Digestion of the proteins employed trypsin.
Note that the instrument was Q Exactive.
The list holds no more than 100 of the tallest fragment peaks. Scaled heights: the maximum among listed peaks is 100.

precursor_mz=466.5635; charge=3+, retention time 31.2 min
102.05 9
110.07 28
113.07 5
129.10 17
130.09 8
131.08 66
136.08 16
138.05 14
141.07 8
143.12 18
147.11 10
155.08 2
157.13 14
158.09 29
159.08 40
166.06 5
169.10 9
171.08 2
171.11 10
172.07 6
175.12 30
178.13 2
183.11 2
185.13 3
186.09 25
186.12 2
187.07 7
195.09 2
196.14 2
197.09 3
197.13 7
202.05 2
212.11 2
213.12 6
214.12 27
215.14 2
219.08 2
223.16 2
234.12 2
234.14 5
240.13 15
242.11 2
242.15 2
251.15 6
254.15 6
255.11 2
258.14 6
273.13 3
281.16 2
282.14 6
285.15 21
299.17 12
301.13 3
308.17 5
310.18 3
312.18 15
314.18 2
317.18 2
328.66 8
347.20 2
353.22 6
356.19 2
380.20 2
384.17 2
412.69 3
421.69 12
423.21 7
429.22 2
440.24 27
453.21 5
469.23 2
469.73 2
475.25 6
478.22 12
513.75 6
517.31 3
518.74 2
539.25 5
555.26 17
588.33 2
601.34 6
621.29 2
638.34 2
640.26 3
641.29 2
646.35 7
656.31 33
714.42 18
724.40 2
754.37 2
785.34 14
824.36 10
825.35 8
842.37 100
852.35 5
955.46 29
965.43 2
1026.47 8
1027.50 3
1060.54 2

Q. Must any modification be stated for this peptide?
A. The answer is no.

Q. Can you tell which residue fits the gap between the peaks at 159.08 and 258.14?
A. Gap: 99.06 | Match: valine (V) | Residue mass: 99.07

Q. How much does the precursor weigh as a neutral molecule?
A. 1396.669 Da, i.e. (m/z − 1.00728) × 3.

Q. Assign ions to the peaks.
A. 175.12 [y1 +R], 312.18 [y2 +H], 440.24 [y3 +Q], 555.26 [y4 +D], 656.31 [y5 +T], 328.66 [y5++], 785.34 [y6 +E], 842.37 [y7 +G], 421.69 [y7++], 955.46 [y8 +L], 478.22 [y8++], 513.75 [y9++ +A], 159.08 [b2 +SA], 258.14 [b3 +V], 158.09 [y1-NH3], 423.21 [y3-NH3], 212.11 [y3-NH3++], 384.17 [y6-H2O++], 824.36 [y7-H2O], 825.35 [y7-NH3], 412.69 [y7-H2O++], 469.23 [y8-H2O++], 141.07 [b2-H2O], 240.13 [b3-H2O], 131.08 [a2], 143.12 [internal AV-CO], 157.13 [internal AL-CO], 171.11 [internal AV], 185.13 [internal AL], 186.09 [internal NA], 186.12 [internal VN-CO], 187.07 [internal GE], 214.12 [internal VN], 242.15 [internal ALG], 285.15 [internal AVN], 299.17 [internal NAL], 356.19 [internal AVNA], 102.05 [immonium E], 110.07 [immonium H]

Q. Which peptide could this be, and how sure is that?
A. SAVNALGETDQHR 0.99

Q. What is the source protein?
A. Presenilin (MEDL_37426, A0A8S3STJ9), residues 374 to 386.

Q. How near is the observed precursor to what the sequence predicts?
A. By calculation the m/z is 466.5638, which means an error of -0.6 ppm.

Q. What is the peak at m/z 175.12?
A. For m/z 175.12, the assignment is y1: the last residue (R), charge 1+.

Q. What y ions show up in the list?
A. y1, y2, y3, y4, y5, y6, y7, y8 and y9.